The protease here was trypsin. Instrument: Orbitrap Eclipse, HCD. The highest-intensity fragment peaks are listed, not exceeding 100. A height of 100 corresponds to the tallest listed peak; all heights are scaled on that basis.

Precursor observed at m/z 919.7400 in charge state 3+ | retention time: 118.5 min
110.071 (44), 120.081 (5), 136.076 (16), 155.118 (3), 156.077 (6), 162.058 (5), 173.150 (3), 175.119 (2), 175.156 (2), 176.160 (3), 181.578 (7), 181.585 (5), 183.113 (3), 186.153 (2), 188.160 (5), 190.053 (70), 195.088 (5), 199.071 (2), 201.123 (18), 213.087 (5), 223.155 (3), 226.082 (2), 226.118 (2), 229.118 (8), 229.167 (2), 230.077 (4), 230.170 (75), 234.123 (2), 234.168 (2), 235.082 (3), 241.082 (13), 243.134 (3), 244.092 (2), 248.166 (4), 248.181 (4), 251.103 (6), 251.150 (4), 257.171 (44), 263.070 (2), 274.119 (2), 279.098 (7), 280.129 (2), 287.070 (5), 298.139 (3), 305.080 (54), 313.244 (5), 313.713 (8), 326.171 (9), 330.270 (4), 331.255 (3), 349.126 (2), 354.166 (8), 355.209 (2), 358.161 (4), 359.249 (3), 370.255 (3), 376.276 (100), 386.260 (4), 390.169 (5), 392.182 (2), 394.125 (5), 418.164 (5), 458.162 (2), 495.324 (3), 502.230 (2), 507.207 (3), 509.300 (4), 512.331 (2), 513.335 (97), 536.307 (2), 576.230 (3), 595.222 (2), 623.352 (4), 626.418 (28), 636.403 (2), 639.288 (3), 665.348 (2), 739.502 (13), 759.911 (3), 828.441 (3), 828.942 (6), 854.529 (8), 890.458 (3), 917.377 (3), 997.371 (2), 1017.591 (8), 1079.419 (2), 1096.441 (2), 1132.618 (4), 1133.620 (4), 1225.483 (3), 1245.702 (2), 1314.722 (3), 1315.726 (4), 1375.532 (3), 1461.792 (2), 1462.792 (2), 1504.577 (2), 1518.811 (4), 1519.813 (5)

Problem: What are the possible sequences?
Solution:
- (ac)-M(ox)DLENDNNHGFS(ph)LDYDLLHK(tmt) 99%

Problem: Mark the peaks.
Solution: y1+ (376.28); y2+ (513.34); whole tag (230.17); b1+ (190.05); b2+ (305.08); y2++ (257.17); imm. H (110.07); y3+ (626.42); DL-CO internal (201.12); imm. Y (136.08); b2-CH4SO+ (241.08); y4+ (739.50); DL internal (229.12); y5+ (854.53); y3++ (313.71); y6+ (1017.59); b3-CH4SO+ (354.17); DY internal (279.10); y12-H3PO4++ iso1 (828.94); DY-CO internal (251.10); b3+ (418.16); imm. F (120.08); y11-H3PO4+ iso1 (1519.81); a3+ (390.17); DYD internal (394.13); a1+ (162.06); HG internal (195.09); b2-H2O+ (287.07); y11-H3PO4+ (1518.81); y7+ iso1 (1133.62); y7+ (1132.62); LH internal (251.15); DLE internal (358.16); ND internal (230.08); y6++ (509.30); y9-H3PO4+ iso1 (1315.73); y8++ (623.35); y12-H3PO4++ (828.44); y11-H3PO4++ (759.91); LE internal (243.13); y4++ (370.26); y1-NH3+ (359.25); y2-H2O+ (495.32); LH-CO internal (223.16); LDYD internal (507.21); y9-H3PO4+ (1314.72); y10-H3PO4+ iso1 (1462.79); EN-H2O internal (226.08); y10-H3PO4+ (1461.79); y8+ (1245.70); EN internal (244.09); LDY internal (392.18); NDNN internal (458.16)

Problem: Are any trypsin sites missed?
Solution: Zero.

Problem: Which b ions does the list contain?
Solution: b1, b2 and b3.

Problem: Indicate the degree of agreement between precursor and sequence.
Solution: The m/z calculates to 919.7403, so the error is -0.4 ppm.

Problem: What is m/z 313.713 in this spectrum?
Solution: Peak m/z 313.713 -> y3++: the last 3 residues (LHK), charge 2+.